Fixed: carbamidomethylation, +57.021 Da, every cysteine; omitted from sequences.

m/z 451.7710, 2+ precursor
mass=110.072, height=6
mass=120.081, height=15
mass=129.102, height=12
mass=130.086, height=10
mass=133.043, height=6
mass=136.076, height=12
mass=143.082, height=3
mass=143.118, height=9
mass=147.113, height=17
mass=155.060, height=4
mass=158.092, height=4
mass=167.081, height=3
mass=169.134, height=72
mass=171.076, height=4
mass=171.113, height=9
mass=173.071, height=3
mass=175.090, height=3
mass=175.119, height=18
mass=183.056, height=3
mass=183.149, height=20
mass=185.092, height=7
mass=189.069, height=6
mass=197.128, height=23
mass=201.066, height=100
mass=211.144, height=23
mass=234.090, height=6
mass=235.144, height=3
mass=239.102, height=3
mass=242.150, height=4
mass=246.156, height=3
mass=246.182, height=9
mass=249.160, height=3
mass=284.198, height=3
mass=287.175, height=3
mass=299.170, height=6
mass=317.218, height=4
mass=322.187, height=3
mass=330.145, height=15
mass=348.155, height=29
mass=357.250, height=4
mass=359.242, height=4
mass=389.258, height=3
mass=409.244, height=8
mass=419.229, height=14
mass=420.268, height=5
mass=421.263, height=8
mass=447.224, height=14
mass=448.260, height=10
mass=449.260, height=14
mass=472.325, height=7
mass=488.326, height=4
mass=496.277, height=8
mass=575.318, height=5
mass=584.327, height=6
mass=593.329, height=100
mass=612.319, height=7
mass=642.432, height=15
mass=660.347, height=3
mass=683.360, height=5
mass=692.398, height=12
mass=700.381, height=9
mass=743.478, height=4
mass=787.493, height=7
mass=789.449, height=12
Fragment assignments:
  147.113 y1
  246.182 y2
  409.244 y3
  496.277 y4
  593.329 y5
  692.398 y6
  789.449 y7
  211.144 b2
  129.102 y1-H2O
  130.086 y1-NH3
  575.318 y5-H2O
  389.258 b4-H2O
  183.149 a2
  330.145 internal PSY-H2O
  348.155 internal PSY
  447.224 internal VPSY
  136.076 imm(Y)
Rank 1: LPVPSYVK
Est. probability: 0.99
Modifications: none; Precursor error: +0.2 ppm; Matched intensity: 40%; Backbone bonds with an ion: 7 of 7; Protein: Cytochrome c oxidase assembly protein COX11, mitochondrial (LOC118272908, A0A2H1V4J2); Location: 226-233; Taxon: Spodoptera frugiperda; Order not fixed by the main ion series: none

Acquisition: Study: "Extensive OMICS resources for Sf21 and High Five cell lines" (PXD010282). Species in the dataset: Spodoptera frugiperda and Trichoplusia ni. The sample: strain: Sf21; material: cells; extract: tryptic peptides, high pH reversed-phase prefractionated; method: MaxQuant Andromeda peak list, HCD FTMS. Digestion was done with trypsin. The software merged each recognised isotope cluster into one peak at charge 1.